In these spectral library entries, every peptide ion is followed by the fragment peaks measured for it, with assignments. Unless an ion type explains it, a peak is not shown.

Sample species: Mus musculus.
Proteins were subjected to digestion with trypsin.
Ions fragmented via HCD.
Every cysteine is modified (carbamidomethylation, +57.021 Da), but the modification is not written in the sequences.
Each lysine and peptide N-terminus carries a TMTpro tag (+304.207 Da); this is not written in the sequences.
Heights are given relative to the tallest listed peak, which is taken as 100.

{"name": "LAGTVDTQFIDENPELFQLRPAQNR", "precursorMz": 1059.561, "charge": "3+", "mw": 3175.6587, "mz": [120.081, 175.119, 227.103, 230.114, 305.214, 340.188, 390.303, 418.299, 489.337, 546.356, 568.283, 585.310, 621.858, 622.359, 647.406, 724.386, 734.905, 735.406, 746.474, 791.926, 792.428, 856.447, 856.949, 861.501, 965.532, 1053.892, 1090.609, 1112.594, 1158.587, 1237.675, 1242.709, 1451.780, 1452.779, 1465.791, 1466.795, 1694.873, 1711.885], "abundance": [14, 27, 13, 10, 13, 8, 19, 49, 23, 11, 7, 47, 10, 10, 20, 8, 9, 11, 13, 18, 22, 67, 100, 43, 7, 7, 15, 11, 25, 10, 7, 15, 20, 21, 23, 10, 9], "ion": ["imm(F)", "y1", "PE internal", "TQ internal", "intact tag", "PEL internal", "a1", "b1", "b2", "b3", "y5-NH3", "y5", "y10 2+", "y10 2+ M+1", "b4", "y6-NH3", "y12 2+", "y12 2+ M+1", "b5", "y13 2+", "y13 2+ M+1", "y14 2+", "y14 2+ M+1", "b6", "y8-NH3", "p-NH3 3+", "b8", "y9-NH3", "y19 2+", "b9", "y10", "y12-NH3", "y12-NH3 M+1", "b11", "b11 M+1", "y14-NH3", "y14"]}
Chance of being right: 99%

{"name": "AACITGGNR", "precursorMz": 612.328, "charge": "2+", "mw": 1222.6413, "mz": [158.092, 175.119, 272.136, 305.214, 348.257, 376.252, 403.205, 447.290, 487.223, 504.252, 603.323, 603.814, 607.319, 617.336, 720.408, 777.369, 821.452, 848.406, 878.472, 935.494, 1049.530], "abundance": [41, 95, 28, 57, 21, 76, 22, 43, 21, 40, 98, 78, 78, 34, 82, 28, 64, 100, 32, 32, 48], "ion": ["y1-NH3", "y1", "y2-NH3", "intact tag", "a1", "b1", "y4", "b2", "y5-NH3", "y5", "p-H2O 2+", "p-NH3 2+", "b3", "y6", "b4", "y7", "b5", "y8", "b6", "b7", "b8"]}
Chance of being right: 99%

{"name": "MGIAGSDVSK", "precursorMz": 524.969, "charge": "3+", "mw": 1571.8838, "mz": [185.056, 187.108, 198.087, 203.066, 215.103, 216.098, 242.077, 260.088, 269.680, 302.135, 305.214, 319.214, 331.125, 436.255, 451.320, 493.277, 520.341, 538.352, 578.366, 606.361, 637.421, 649.403, 677.398, 734.419, 752.448, 803.440, 821.451, 839.481, 896.503, 918.467, 936.478], "abundance": [2, 9, 3, 2, 1, 2, 11, 5, 2, 2, 2, 1, 8, 6, 28, 16, 2, 100, 6, 52, 12, 1, 29, 12, 5, 2, 5, 1, 2, 2, 54], "ion": ["SD-H2O internal", "VS internal", "AGS-H2O internal", "SD internal", "DV internal", "AGS internal", "GSD-H2O internal", "GSD internal", "y2 2+", "SDV internal", "intact tag", "y3 2+", "AGSD internal", "b1", "y1", "b2", "y2-H2O", "y2", "a3", "b3", "y3", "a4", "b4", "b5", "y4", "b6-H2O", "b6", "y5", "y6", "b7-H2O", "b7"]}
Chance of being right: 99%

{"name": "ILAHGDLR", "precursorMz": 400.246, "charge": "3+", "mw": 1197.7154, "mz": [158.093, 175.119, 181.109, 195.088, 209.103, 271.177, 288.203, 299.159, 305.215, 310.115, 334.678, 370.244, 381.153, 390.304, 403.230, 418.299, 423.201, 443.225, 456.268, 460.252, 503.389, 531.383, 574.425, 580.283, 597.311, 602.420, 668.348, 781.432], "abundance": [6, 19, 3, 4, 5, 7, 100, 23, 10, 11, 3, 2, 2, 15, 3, 52, 2, 2, 8, 30, 2, 42, 4, 1, 22, 36, 17, 17], "ion": ["y1-NH3", "y1", "AH-CO internal", "HG internal", "AH internal", "y2-NH3", "y2", "y5 2+", "intact tag", "HGD internal", "y6 2+", "b4 2+", "AHGD internal", "a1", "y3", "b1", "HGDL internal", "y4-NH3", "b6 2+", "y4", "a2", "b2", "a3", "y5-NH3", "y5", "b3", "y6", "y7"]}
Chance of being right: 99%